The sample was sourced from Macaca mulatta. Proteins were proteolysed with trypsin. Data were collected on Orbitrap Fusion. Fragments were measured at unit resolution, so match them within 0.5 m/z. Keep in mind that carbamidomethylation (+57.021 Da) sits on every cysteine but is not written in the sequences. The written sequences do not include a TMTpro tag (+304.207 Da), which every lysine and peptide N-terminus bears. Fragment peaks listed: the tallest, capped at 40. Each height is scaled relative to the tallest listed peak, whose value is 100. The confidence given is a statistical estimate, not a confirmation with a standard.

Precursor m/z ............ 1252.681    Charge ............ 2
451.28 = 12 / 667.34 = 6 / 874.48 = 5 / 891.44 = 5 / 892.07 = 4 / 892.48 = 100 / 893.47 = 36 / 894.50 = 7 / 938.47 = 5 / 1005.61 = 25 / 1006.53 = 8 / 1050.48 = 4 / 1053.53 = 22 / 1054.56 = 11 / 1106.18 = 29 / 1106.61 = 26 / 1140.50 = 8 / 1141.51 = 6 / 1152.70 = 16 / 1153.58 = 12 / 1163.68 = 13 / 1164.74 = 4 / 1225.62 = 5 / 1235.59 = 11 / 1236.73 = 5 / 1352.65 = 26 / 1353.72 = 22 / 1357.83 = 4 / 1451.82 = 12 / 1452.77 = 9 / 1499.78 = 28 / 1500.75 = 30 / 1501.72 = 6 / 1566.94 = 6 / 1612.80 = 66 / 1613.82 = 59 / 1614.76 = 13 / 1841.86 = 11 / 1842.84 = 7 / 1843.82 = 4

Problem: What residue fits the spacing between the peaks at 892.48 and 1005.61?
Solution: The interval measures 113.13 and matches leucine or isoleucine (L/I), residue mass 113.08.

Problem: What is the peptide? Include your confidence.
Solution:
* AQGFTEDSIVFLPQTDK, 99%

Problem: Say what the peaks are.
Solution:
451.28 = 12 [y1] / 667.34 = 6 [y3] / 874.48 = 5 [y5-18] / 891.44 = 5 [?] / 892.07 = 4 [?] / 892.48 = 100 [y5] / 893.47 = 36 [y5 iso1] / 894.50 = 7 [?] / 938.47 = 5 [b6] / 1005.61 = 25 [y6] / 1006.53 = 8 [y6 iso1] / 1050.48 = 4 [?] / 1053.53 = 22 [b7] / 1054.56 = 11 [b7 iso1] / 1106.18 = 29 [?] / 1106.61 = 26 [?] / 1140.50 = 8 [b8] / 1141.51 = 6 [b8 iso1] / 1152.70 = 16 [y7] / 1153.58 = 12 [y7 iso1] / 1163.68 = 13 [?] / 1164.74 = 4 [?] / 1225.62 = 5 [a9] / 1235.59 = 11 [b9-18] / 1236.73 = 5 [?] / 1352.65 = 26 [b10] / 1353.72 = 22 [b10 iso1] / 1357.83 = 4 [?] / 1451.82 = 12 [y10] / 1452.77 = 9 [y10 iso1] / 1499.78 = 28 [b11] / 1500.75 = 30 [b11 iso1] / 1501.72 = 6 [?] / 1566.94 = 6 [y11] / 1612.80 = 66 [b12] / 1613.82 = 59 [b12 iso1] / 1614.76 = 13 [?] / 1841.86 = 11 [?] / 1842.84 = 7 [?] / 1843.82 = 4 [?]

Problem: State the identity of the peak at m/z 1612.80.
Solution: mz=1612.80; ion=b12; description=the first 12 residues (AQGFTEDSIVFL), charge 1+

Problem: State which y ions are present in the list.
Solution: y1, y3, y5, y6, y7, y10 and y11.